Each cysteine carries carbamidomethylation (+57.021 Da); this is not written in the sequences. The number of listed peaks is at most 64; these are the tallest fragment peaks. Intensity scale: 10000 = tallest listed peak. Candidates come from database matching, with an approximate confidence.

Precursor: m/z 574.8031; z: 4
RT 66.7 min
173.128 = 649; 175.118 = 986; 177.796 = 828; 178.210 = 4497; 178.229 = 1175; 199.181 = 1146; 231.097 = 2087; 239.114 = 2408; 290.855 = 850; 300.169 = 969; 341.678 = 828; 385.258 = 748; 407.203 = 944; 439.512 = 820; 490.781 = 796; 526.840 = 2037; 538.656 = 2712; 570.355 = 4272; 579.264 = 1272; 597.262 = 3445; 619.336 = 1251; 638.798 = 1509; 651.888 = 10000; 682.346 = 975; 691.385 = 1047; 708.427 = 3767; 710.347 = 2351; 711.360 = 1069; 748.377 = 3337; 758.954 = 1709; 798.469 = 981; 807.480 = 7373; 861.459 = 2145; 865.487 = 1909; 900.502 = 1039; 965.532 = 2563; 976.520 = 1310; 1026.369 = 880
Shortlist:
1. ILEAHQNVAQMSLIEAK[GG]MR: probable
PTMs: a diglycine remnant of ubiquitin on K17
Molecular formula: C97H166N30O30S2
Calculated mass: 2295.1828 Da
Intensity explained: 13%
From protein: Fermitin family homolog 2 (FERMT2, Q96AC1)
Protein's organism: Homo sapiens
Observed mass: 2295.183 Da
Residues the ladder does not order: I1-A9, Q10-L13, A16-M18
Ion assignments:
mz,ion
175.118,y1 +R
619.336,y4 +AK[GG]M
748.377,y5 +E
861.459,y6 +I
976.520,b9
199.181,a2

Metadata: The analysed material came from Homo sapiens. Sample details: strain: HEK293T; material: cells; genotype: mysterin wild type overexpression; extract: K-ε-GG ubiquitin remnant peptide enrichment. The digest was prepared with trypsin. Fragment spectra were generated by HCD and measured on Orbitrap Fusion Lumos.